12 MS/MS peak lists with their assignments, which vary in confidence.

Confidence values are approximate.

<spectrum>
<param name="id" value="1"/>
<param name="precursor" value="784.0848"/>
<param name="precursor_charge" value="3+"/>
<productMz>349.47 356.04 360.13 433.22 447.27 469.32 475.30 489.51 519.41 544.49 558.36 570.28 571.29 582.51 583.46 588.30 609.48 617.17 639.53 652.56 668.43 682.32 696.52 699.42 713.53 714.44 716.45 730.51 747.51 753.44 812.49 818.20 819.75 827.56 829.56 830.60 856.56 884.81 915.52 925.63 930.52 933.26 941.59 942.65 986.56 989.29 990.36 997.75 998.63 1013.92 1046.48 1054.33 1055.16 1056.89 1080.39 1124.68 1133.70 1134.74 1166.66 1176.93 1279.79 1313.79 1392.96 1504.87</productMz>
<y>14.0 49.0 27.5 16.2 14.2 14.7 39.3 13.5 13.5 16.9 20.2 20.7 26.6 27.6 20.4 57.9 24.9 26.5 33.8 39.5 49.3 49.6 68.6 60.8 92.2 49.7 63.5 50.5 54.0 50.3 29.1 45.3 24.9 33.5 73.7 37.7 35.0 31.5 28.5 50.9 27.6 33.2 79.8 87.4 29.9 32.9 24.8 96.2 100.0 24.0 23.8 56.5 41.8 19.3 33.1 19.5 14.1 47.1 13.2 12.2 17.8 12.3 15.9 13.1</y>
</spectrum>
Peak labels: {"360.13": "y3", "469.32": "b4", "475.30": "y4", "570.28": "y5-H2O", "571.29": "y5-NH3", "588.30": "y5", "639.53": "b12-H2O++", "696.52": "b6", "716.45": "y6", "812.49": "y7-NH3", "818.20": "b15++", "829.56": "y7", "830.60": "y7 iso1", "884.81": "y16++", "941.59": "y17++", "942.65": "y8", "1504.87": "b14-NH3"}
Possible identities:
1. NQILNLTTDNAN(-17.03)ILLQIDNAR - 40%
2. NQILNLTTDN(-17.03)ANILLQIDNAR - 30%
Too few site-determining ions to place the modification firmly.

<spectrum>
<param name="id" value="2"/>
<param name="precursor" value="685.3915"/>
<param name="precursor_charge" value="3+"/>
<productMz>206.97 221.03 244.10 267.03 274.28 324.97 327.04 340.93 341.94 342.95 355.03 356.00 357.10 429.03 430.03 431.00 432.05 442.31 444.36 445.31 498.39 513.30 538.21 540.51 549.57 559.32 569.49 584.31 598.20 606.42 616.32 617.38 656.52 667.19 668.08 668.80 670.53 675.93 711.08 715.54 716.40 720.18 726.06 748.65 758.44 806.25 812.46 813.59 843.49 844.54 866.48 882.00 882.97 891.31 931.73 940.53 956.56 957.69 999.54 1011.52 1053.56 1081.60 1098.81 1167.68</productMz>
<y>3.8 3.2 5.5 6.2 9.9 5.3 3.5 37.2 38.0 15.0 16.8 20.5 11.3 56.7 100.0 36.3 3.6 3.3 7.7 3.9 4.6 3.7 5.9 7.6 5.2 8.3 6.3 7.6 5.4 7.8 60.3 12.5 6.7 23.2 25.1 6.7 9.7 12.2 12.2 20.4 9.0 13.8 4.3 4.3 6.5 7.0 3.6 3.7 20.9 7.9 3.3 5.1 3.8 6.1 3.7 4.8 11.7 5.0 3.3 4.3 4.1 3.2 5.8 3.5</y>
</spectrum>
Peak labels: nothing assigned
Possible identities: unassigned

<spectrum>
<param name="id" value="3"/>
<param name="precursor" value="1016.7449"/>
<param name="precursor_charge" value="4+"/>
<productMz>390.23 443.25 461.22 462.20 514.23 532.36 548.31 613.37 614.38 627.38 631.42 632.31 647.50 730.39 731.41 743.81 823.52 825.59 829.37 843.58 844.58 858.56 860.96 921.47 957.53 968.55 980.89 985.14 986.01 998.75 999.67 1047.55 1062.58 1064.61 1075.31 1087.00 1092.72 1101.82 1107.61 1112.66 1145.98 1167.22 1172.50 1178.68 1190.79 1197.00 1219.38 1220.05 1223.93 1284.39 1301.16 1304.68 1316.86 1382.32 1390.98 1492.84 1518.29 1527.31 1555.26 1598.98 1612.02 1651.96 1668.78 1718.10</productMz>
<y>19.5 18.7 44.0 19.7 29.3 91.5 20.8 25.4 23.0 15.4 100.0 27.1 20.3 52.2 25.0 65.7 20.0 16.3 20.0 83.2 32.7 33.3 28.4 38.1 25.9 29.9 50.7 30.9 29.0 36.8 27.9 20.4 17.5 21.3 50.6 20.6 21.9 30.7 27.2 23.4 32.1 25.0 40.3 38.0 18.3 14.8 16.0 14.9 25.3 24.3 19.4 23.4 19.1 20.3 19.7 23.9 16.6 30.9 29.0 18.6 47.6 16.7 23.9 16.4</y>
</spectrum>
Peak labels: {"390.23": "y3", "443.25": "b6", "461.22": "y4", "532.36": "y5", "613.37": "y6-H2O", "631.42": "y6", "632.31": "y6 iso1", "730.39": "y7", "731.41": "y7 iso1", "743.81": "b15++", "825.59": "y8-H2O", "843.58": "y8", "844.58": "y8 iso1", "858.56": "b10", "968.55": "b19-H2O++", "1092.72": "b21++", "1112.66": "y21++ or y30+++", "1223.93": "b23++", "1316.86": "b25-H2O++", "1668.78": "y30++"}
Possible identities:
1. GTGIGGGNDEREQTLNQLLTEM(+15.99)DGFEGNTGIIVVAATNR - 90%

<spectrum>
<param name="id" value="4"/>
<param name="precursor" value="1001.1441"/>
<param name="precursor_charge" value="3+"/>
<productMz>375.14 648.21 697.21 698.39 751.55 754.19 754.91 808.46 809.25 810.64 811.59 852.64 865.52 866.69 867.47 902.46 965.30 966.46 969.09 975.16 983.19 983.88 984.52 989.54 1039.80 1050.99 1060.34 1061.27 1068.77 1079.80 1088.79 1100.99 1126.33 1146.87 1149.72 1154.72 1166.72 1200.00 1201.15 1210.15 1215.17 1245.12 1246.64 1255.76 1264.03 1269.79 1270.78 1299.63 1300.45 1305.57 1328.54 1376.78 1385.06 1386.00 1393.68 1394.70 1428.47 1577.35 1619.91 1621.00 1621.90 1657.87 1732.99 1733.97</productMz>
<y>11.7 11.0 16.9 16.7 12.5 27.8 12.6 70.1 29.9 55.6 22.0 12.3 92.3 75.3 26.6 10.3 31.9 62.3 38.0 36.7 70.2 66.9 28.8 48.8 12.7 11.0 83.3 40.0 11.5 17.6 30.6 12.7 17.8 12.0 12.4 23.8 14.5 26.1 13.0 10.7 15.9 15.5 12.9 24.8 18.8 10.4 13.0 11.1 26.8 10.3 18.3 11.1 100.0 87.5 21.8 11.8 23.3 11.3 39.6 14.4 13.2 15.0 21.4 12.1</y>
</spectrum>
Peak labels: {"375.14": "a3 or b7++", "751.55": "y7", "754.19": "b14++", "808.46": "y8", "810.64": "b15++", "865.52": "y9", "966.46": "y10", "1060.34": "b20-H2O++", "1088.79": "b21-H2O++", "1126.33": "b22++", "1154.72": "y12", "1200.00": "b23++", "1264.03": "b24++", "1269.79": "y13", "1299.63": "b25++", "1300.45": "y26++", "1328.54": "b26++", "1385.06": "b27++", "1393.68": "b13", "1394.70": "b13 iso1", "1428.47": "b28++", "1619.91": "b15", "1621.00": "b15 iso1", "1732.99": "b16", "1733.97": "b16 iso1"}
Possible identities:
1. (+27.99)-NM(+15.99)ITGTSQADC(+57.02)AVLIIDSTTGGFEAGISK - 25%
2. NM(+15.99)IT(+27.99)GTSQADC(+57.02)AVLIIDSTTGGFEAGISK - 10%
Too few site-determining ions to place the modification firmly.

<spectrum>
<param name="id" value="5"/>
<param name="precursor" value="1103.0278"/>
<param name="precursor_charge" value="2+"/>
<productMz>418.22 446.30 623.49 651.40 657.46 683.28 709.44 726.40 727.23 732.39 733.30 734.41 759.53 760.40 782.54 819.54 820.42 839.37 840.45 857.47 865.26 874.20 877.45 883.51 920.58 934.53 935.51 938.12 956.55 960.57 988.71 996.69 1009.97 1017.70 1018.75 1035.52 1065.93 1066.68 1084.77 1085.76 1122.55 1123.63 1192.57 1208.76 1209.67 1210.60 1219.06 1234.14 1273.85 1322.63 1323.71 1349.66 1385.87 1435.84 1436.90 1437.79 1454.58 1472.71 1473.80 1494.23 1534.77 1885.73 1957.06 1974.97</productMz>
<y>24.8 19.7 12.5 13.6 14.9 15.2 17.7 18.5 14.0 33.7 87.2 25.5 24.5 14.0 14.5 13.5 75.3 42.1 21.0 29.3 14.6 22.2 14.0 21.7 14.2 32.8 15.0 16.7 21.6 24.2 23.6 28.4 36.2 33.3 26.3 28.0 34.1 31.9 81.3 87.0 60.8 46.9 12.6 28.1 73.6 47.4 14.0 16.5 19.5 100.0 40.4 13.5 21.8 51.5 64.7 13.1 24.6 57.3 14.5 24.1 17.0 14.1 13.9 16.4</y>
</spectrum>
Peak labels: {"418.22": "y4", "709.44": "y14-H2O++", "733.30": "y7", "734.41": "y7 iso1", "820.42": "y8", "883.51": "b8", "934.53": "y9", "935.51": "y9 iso1", "996.69": "b9", "1035.52": "y10", "1122.55": "y11", "1123.63": "y11 iso1", "1192.57": "y12-NH3", "1209.67": "y12", "1210.60": "y12 iso1", "1322.63": "y13", "1323.71": "y13 iso1", "1435.84": "y14", "1472.71": "b14", "1473.80": "b14 iso1", "1534.77": "y15"}
Possible identities:
1. TSYGFDVLLSSTNSPAFN(+0.98)AGR - 95%

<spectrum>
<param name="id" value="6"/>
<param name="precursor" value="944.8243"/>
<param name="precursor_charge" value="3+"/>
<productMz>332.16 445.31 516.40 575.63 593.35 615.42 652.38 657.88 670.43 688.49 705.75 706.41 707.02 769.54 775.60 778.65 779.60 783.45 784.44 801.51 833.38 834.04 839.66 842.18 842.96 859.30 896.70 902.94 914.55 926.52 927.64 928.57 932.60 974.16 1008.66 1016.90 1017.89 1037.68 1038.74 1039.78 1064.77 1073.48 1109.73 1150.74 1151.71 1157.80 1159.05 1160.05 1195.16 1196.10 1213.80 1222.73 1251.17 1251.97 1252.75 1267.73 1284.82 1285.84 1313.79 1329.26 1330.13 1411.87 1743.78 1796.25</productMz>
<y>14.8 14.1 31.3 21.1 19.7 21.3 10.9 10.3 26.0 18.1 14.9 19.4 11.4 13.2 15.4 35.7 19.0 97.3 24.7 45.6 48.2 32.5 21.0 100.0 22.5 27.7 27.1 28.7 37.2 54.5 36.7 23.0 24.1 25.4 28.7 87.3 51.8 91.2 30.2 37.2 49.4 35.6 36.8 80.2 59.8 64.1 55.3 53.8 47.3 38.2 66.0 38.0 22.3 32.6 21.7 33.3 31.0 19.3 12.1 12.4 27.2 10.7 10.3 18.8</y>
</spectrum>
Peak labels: {"332.16": "y3", "445.31": "y4", "516.40": "y5", "615.42": "y6", "670.43": "b7-H2O", "688.49": "b7", "778.65": "y7", "779.60": "y7 iso1", "783.45": "b8-H2O or b15-H2O++", "801.51": "b8", "842.18": "b16++", "902.94": "y16++", "914.55": "b9", "1016.90": "y18++", "1037.68": "y9", "1038.74": "y9 iso1", "1073.48": "y19++", "1109.73": "b20++", "1150.74": "y10", "1151.71": "y10 iso1", "1159.05": "b21++", "1251.17": "b23++", "1284.82": "b12", "1285.84": "b12 iso1", "1313.79": "a13"}
Possible identities:
1. (+27.99)-TAVATDTILNQQGQNVIC(+57.02)VYVAIGQK - 40%
2. TAVATDT(+27.99)ILNQQGQNVIC(+57.02)VYVAIGQK - 25%
3. T(+27.99)AVATDTILNQQGQNVIC(+57.02)VYVAIGQK - 10%
4. TAVAT(+27.99)DTILNQQGQNVIC(+57.02)VYVAIGQK - 10%
Too few site-determining ions to place the modification firmly.

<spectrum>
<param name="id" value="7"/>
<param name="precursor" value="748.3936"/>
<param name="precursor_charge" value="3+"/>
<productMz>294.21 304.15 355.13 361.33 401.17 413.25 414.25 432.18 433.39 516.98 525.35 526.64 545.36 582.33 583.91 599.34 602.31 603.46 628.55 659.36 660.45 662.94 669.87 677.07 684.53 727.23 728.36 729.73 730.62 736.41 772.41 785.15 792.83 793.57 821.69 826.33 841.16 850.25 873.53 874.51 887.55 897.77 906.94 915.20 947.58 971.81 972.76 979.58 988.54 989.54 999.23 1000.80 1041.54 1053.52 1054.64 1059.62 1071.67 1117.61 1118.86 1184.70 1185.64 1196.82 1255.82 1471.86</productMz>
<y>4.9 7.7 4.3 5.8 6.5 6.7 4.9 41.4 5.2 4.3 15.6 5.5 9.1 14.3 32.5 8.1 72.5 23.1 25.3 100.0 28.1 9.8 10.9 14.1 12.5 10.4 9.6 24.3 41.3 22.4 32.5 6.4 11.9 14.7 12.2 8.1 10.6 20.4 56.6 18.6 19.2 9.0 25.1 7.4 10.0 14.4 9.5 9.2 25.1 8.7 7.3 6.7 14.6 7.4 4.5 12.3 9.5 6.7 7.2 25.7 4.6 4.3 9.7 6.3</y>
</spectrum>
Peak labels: {"304.15": "y2", "355.13": "b3", "432.18": "y3", "525.35": "b5", "545.36": "y4", "582.33": "b6", "583.91": "b11-H2O++", "602.31": "y5", "603.46": "y5 iso1", "628.55": "b12++ or y12-H2O++", "659.36": "y6", "660.45": "y6 iso1", "669.87": "b13-H2O++", "677.07": "y13-H2O++", "736.41": "b14++", "772.41": "y7", "792.83": "b15++", "821.69": "b16++", "841.16": "b17-H2O++", "850.25": "b17++", "873.53": "b8", "874.51": "b8 iso1", "887.55": "y8", "897.77": "b18-H2O++", "906.94": "b18++", "979.58": "y19-H2O++", "988.54": "y9", "989.54": "y9 iso1", "1041.54": "y10-H2O", "1053.52": "b10-H2O", "1054.64": "b10-H2O iso1", "1059.62": "y10", "1071.67": "b10", "1184.70": "b11", "1185.64": "b11 iso1", "1255.82": "b12", "1471.86": "b14"}
Possible identities:
1. (+57.02)-IPSAVGYQPTLATDLGGLQER - 75%

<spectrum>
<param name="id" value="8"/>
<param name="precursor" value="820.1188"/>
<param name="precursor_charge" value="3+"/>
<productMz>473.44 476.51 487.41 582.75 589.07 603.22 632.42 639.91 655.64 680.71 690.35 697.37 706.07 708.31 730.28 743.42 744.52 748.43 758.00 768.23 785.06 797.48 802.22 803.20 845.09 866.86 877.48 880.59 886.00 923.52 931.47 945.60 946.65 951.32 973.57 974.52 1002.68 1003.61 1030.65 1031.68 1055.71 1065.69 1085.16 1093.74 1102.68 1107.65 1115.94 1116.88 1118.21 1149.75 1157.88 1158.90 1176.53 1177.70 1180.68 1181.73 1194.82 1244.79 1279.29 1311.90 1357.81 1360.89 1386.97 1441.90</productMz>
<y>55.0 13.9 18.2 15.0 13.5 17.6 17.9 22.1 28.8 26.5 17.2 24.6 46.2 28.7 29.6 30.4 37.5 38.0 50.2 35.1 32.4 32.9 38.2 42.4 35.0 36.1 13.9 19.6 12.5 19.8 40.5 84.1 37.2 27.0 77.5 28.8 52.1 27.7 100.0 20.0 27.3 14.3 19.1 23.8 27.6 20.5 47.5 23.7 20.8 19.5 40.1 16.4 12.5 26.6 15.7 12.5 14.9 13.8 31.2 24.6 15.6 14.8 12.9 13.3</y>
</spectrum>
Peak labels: {"476.51": "y4", "487.41": "y9++", "632.42": "b13-H2O++", "639.91": "y12++", "690.35": "y6", "706.07": "b14-H2O++", "743.42": "b15++", "744.52": "y22+++", "866.86": "y17++", "973.57": "y9", "974.52": "y9 iso1", "1030.65": "y10", "1031.68": "y10 iso1", "1115.94": "y22++", "1177.70": "y11", "1180.68": "b12", "1181.73": "b12 iso1"}
Possible identities:
1. VETGVIKPGTVVTFGPT(+27.99)GLTTEVK - 25%

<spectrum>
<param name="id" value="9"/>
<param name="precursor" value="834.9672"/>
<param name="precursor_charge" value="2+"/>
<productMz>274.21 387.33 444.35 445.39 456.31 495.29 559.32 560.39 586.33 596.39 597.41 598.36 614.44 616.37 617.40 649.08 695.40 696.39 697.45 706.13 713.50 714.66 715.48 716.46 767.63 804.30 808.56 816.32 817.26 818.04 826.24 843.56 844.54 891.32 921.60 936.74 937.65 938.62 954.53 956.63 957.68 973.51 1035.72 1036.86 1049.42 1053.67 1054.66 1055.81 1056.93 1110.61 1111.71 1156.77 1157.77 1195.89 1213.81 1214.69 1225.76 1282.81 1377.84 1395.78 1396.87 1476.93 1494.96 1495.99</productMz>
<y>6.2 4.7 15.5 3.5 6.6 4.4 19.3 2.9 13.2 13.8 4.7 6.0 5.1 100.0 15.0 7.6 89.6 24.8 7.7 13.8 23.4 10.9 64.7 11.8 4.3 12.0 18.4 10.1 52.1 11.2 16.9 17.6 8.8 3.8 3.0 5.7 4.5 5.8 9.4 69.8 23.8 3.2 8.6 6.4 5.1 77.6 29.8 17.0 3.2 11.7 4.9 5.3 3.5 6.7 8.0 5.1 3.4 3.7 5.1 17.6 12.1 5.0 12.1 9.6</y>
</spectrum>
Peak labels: {"274.21": "y2", "387.33": "y3", "444.35": "y4", "445.39": "y4 iso1", "456.31": "b4", "495.29": "b5-H2O", "559.32": "y5", "560.39": "y5 iso1", "586.33": "a6", "596.39": "b6-H2O", "614.44": "b6", "616.37": "y6", "617.40": "y6 iso1", "649.08": "y13-H2O++", "695.40": "b7-H2O", "706.13": "y14-H2O++", "713.50": "b7", "714.66": "b7 iso1", "715.48": "y7", "716.46": "y7 iso1", "808.56": "b8-H2O", "826.24": "precursor-H2O++", "843.56": "y8", "844.54": "y8 iso1", "938.62": "y9-H2O", "954.53": "b9", "956.63": "y9", "957.68": "y9 iso1", "1035.72": "b10-H2O", "1036.86": "b10-H2O iso1", "1053.67": "b10", "1054.66": "b10 iso1", "1110.61": "b11", "1111.71": "b11 iso1", "1156.77": "y11", "1157.77": "y11 iso1", "1195.89": "y12-H2O", "1213.81": "y12", "1214.69": "y12 iso1", "1225.76": "b12", "1282.81": "b13", "1377.84": "b14-H2O", "1395.78": "b14", "1396.87": "b14 iso1", "1476.93": "b15-H2O", "1494.96": "b15", "1495.99": "b15 iso1"}
Possible identities:
1. (+27.99)-IVNTGTVLQVGDGIVR - 85%

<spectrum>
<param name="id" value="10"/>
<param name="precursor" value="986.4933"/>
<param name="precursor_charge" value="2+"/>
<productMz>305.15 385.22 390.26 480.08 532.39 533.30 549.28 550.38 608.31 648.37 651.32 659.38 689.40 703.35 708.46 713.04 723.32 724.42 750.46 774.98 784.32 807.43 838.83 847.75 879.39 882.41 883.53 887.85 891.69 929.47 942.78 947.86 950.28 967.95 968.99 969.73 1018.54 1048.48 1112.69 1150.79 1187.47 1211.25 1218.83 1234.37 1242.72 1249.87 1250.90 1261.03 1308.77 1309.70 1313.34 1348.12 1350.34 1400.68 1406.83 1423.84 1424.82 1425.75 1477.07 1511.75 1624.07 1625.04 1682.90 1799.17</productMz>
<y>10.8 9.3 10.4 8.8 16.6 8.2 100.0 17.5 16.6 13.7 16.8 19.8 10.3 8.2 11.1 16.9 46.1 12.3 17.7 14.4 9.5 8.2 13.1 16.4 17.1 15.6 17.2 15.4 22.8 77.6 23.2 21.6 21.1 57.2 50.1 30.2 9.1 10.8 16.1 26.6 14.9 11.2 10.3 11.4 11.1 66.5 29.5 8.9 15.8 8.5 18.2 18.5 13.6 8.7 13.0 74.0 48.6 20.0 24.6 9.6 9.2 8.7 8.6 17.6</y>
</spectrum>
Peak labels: nothing assigned
Possible identities: unassigned

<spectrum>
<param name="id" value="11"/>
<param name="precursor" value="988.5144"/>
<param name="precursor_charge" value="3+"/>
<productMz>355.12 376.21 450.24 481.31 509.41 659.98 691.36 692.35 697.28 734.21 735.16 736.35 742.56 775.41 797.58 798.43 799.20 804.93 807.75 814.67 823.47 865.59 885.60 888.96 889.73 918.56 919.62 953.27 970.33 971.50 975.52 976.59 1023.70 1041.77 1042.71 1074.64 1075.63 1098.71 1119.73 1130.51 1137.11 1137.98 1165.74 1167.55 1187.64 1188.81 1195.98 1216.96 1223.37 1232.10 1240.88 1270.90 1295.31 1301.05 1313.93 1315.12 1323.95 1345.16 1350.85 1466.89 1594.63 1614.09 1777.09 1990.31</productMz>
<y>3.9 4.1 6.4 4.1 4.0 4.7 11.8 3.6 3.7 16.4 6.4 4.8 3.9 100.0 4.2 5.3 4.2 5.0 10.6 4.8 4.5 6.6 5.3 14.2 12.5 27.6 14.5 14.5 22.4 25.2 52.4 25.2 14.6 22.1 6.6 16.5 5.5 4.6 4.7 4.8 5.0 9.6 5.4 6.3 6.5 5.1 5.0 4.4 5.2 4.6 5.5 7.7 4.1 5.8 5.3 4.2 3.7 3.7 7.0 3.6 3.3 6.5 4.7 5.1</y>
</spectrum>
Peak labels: {"691.36": "y6", "692.35": "y6 iso1", "734.21": "b14++", "807.75": "b15++", "823.47": "b8-H2O", "888.96": "b16++", "918.56": "y8", "919.62": "y8 iso1", "953.27": "y17-H2O++", "975.52": "y9", "976.59": "y9 iso1", "1023.70": "b19++ or b10-H2O", "1041.77": "b10", "1042.71": "b10 iso1", "1074.64": "y10", "1075.63": "y10 iso1", "1119.73": "y20++", "1137.11": "b21++", "1187.64": "y11", "1188.81": "y11 iso1", "1223.37": "b22++", "1240.88": "y22++", "1350.85": "y12", "1466.89": "b14", "1614.09": "b15", "1777.09": "b16"}
Possible identities:
1. LILSGELDSLPEQAFYLVGNID(+57.02)EATAK - 20%
2. LILSGELDSLPEQAFYLVGNIDE(+57.02)ATAK - 15%
Too few site-determining ions to place the modification firmly.

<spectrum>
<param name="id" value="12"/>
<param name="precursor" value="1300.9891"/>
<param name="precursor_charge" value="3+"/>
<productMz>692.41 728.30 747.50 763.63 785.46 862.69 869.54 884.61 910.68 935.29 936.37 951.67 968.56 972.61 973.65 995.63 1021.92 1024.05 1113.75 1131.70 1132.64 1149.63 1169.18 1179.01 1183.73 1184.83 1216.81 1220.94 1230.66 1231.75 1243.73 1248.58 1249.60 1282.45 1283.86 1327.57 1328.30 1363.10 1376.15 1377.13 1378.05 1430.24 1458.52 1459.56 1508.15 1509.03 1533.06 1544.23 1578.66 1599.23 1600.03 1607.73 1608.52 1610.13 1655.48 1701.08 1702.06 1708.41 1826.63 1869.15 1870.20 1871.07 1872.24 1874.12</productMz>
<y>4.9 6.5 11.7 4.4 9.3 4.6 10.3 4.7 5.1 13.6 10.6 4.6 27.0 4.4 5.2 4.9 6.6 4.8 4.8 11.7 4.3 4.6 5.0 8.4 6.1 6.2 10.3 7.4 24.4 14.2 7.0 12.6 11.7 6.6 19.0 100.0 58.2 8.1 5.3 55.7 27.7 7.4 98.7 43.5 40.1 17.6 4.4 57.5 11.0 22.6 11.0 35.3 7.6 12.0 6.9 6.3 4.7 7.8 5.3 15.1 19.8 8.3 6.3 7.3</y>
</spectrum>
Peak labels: {"747.50": "y7", "862.69": "y8", "869.54": "b9-H2O", "935.29": "y18++", "968.56": "b10-H2O", "1131.70": "b11-H2O", "1183.73": "y11", "1230.66": "b12-H2O", "1231.75": "b12-H2O iso1", "1248.58": "b12", "1249.60": "b12 iso1", "1327.57": "y25++", "1377.13": "y26++", "1458.52": "y27++", "1508.15": "y28++", "1607.73": "y30++", "1701.08": "y16", "1702.06": "y16 iso1", "1869.15": "y18", "1870.20": "y18 iso1"}
Possible identities:
1. EGSITSIQAVYVPADD(+57.02)LTDPAPATTFAHLDATTVLSR - 15%
2. EGSITSIQAVYVPAD(+57.02)DLTDPAPATTFAHLDATTVLSR - 15%
3. EGSITSIQAVYVPADDLTD(+57.02)PAPATTFAHLDATTVLSR - 10%
Too few site-determining ions to place the modification firmly.

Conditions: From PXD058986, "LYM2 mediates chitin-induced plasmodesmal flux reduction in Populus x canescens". The sample was taken from Populus tremula x Populus alba. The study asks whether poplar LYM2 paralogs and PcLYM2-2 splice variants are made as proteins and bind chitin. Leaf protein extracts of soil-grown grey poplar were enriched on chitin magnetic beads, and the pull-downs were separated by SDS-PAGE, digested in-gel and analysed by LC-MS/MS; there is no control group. The protease here was trypsin. MS instrument: LTQ Orbitrap Velos. The fragment scans are low resolution (about ±0.5 m/z).